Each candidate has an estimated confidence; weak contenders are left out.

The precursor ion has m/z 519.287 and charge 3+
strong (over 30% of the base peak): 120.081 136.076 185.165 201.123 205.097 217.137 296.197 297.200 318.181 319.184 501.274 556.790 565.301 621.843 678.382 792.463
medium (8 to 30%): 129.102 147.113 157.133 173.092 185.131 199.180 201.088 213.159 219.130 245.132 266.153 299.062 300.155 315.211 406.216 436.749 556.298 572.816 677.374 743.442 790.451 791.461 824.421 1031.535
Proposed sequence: EALIQEILDERAR, very strong, 99%
Formula: C66H114N20O23 | Explained intensity: 30% | Bonds covered: 6 of 12 | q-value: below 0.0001 | Measured neutral mass: 1554.839 Da
Explained peaks:
266.153	y4^2
436.749	y7^2
501.274	y8^2
565.301	y9^2
621.843	y10^2
678.382	y11^2
201.088	b2
556.298	y9-H2O^2
556.790	y9-NH3^2
173.092	a2

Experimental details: Digestion was done with trypsin. Run on Orbitrap Exploris 480, fragmented with HCD.